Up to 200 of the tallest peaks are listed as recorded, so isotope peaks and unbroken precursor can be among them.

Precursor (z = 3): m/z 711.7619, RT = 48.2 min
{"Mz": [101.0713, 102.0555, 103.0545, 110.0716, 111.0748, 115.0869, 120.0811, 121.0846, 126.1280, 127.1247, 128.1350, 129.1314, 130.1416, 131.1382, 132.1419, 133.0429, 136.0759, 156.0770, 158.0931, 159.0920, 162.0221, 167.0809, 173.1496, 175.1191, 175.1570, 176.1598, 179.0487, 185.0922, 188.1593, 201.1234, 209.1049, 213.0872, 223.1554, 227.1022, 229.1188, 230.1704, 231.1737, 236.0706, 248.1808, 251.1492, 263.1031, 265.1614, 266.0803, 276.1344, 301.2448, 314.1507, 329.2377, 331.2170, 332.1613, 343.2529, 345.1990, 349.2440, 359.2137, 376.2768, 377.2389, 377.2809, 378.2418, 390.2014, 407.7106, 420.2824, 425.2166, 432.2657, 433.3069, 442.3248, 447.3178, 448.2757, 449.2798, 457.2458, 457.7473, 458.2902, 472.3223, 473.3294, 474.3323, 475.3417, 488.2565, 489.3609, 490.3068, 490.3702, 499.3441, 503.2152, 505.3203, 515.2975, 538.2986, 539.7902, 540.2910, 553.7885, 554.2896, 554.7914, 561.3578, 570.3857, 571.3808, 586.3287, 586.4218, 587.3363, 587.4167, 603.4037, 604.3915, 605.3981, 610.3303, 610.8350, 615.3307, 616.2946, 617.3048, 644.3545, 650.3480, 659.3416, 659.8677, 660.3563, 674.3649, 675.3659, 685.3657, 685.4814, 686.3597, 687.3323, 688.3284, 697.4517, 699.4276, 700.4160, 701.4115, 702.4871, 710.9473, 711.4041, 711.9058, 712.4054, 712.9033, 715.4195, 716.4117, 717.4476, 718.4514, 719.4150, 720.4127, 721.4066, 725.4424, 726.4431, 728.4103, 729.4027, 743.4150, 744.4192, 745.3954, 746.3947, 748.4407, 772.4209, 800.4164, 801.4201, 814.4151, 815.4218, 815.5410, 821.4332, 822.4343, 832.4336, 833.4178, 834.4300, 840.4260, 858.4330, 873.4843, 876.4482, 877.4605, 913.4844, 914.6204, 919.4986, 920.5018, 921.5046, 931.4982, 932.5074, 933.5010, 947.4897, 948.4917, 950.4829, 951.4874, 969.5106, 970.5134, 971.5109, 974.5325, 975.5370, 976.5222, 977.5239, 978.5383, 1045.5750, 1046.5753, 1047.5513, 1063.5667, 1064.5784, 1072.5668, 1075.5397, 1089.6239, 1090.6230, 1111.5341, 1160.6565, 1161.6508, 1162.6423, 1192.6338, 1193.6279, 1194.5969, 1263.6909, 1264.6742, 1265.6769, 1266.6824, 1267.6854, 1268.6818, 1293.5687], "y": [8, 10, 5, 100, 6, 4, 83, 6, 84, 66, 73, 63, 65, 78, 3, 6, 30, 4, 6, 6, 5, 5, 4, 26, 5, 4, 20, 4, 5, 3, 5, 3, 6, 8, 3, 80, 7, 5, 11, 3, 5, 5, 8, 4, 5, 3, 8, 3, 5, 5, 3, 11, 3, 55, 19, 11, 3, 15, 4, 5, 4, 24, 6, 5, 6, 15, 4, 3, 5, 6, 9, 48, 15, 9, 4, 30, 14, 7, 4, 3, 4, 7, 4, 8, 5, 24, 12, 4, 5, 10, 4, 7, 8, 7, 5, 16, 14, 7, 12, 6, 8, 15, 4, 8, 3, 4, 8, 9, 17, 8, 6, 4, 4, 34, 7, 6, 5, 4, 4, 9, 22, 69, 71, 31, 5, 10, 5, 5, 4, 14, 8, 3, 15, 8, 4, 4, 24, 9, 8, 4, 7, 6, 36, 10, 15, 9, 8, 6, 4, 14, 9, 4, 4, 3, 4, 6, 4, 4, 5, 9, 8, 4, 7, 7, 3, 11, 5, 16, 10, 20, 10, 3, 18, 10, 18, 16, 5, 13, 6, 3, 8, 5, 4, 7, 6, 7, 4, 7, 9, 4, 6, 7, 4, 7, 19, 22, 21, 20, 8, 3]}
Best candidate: (+229.16)-IEDGVPQ(+0.98)HLVLVLGGK(+229.16)
Certainty: 98%
Other contenders: -
Modifications: a TMT 6/10/11-plex tag on the N-terminus, deamidation on Q7 and a TMT 6/10/11-plex tag on K16 | Formula: C92[13C]8H167N21[15N]2O27 | Theoretical neutral mass: 2132.2611 Da | Bond coverage: 9 of 15 | From protein: Collagen alpha-3(VI) chain (COL6A3, P12111) | Location: 1536-1551 | Residues the ladder does not order: E2-V5, P6-Q7, L13-G15
Interpreted peaks:
immonium E	102.0555
immonium H	110.0716
immonium H M+1	111.0748
reporter ion	126.1280
reporter ion	127.1247
reporter ion	128.1350
reporter ion	129.1314
reporter ion	130.1416
reporter ion	131.1382
reporter ion M+1	132.1419
whole tag	230.1704
whole tag M+1	231.1737
b1	343.2529
y1	376.2768
y1 M+1	377.2809
b8²⁺	553.7885
b8²⁺ M+1	554.2896
b8²⁺ M+2	554.7914
y4	603.4037
b9²⁺	610.3303
b9²⁺ M+1	610.8350
b10²⁺	659.8677
a5	715.4195
b11²⁺	716.4117
b5	743.4150
b5 M+1	744.4192
y7	914.6204
b7	969.5106
b7 M+1	970.5134
b7 M+2	971.5109

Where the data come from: Taxonomy: Homo sapiens. Experimental condition: run type: fraction series; material: synovial tissue; mixed groups: rheumatoid arthritis pools and osteoarthritis pools; extract: high pH reversed-phase peptide fraction. Protein cleavage by trypsin. Instrument: Q Exactive; fragmentation: HCD.